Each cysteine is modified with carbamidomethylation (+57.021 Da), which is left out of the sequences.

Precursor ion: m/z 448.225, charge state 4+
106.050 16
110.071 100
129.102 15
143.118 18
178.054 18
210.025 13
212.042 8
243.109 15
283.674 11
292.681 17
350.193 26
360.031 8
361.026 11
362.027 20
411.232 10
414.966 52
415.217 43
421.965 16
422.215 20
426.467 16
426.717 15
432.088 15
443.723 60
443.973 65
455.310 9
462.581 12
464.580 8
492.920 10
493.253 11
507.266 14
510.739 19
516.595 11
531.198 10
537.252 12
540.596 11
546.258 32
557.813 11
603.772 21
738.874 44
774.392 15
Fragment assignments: 106.050 y1 | 243.109 y2 | 531.198 y5 | 510.739 y9++ | 546.258 y10++ | 603.772 y11++ | 540.596 y14+++ | 455.310 b4 | 292.681 b5++ | 350.193 b6++ | 738.874 b13++ | 492.920 b13+++ | 774.392 b14++ | 516.595 b14+++ | 537.252 y10-H2O++ | 283.674 b5-H2O++ | 143.118 a2 | 443.723 prec-H2O++++ | 443.973 prec-NH3++++ | 110.071 immonium H | 493.253 b13+++ 13C
Best match: GLRKEDAGRYLCGAHS
Confidence in the match: 0.99
Other candidates: nothing close
Modifications: only the fixed ones
Elemental formula: C74H120N26O24S
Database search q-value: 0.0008
Source protein: Polymeric immunoglobulin receptor (PIGR, P01833)
Protein's organism: Homo sapiens
Precursor neutral mass: 1788.871 Da
Residues the ladder does not order: G1-L2, R3-K4, G8-L11, C12-G13

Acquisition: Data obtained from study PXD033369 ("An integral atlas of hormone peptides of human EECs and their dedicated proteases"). The sample derives from Homo sapiens. The sample: genotype: wild type. The experiment did not involve protease digestion of the sample. Acquisition instrument: Orbitrap Exploris 480.